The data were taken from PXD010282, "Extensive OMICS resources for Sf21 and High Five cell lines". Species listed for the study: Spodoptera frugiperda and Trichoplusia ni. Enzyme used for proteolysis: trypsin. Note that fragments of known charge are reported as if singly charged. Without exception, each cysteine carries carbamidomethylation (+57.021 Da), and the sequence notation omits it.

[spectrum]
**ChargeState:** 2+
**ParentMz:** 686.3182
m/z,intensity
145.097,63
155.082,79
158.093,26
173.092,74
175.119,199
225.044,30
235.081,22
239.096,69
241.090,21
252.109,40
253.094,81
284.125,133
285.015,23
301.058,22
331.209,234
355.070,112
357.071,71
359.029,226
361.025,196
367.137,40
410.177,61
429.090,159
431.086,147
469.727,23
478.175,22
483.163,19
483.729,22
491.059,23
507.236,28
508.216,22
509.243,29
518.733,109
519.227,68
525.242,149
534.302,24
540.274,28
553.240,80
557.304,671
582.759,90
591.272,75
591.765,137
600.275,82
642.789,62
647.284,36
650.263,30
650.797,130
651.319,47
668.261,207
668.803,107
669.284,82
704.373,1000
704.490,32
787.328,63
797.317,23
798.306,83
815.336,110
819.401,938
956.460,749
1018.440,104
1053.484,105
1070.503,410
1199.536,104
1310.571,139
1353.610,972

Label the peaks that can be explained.
175.119 = y1 +R, 331.209 = y3 +GV, 557.304 = y5 +PE, 704.373 = y6 +F, 819.401 = y7 +D, 956.460 = y8 +H, 1070.503 = y9 +N, 1199.536 = y10 +E, 600.275 = y10^2, 650.797 = y11^2 +T, 173.092 = b2 +AT, 553.240 = b5 +ENH, 668.261 = b6 +D, 815.336 = b7 +F, 158.093 = y1-NH3, 540.274 = y5-NH3, 469.727 = y8-H2O^2, 1053.484 = y9-NH3, 591.272 = y10-H2O^2, 591.765 = y10-NH3^2, 155.082 = b2-H2O, 284.125 = b3-H2O, 797.317 = b7-H2O, 798.306 = b7-NH3, 145.097 = a2, 525.242 = a5, 252.109 = int(NH), 253.094 = int(HD), 367.137 = int(NHD)

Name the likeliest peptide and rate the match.
ATENHDFPEGVR, probability 0.99

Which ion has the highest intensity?
It is y6 at m/z 704.373: the last 6 residues (FPEGVR), charge 1+.

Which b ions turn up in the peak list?
b2, b5, b6 and b7.

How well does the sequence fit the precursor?
Error in ppm: +0.3 (calculated m/z 686.3180).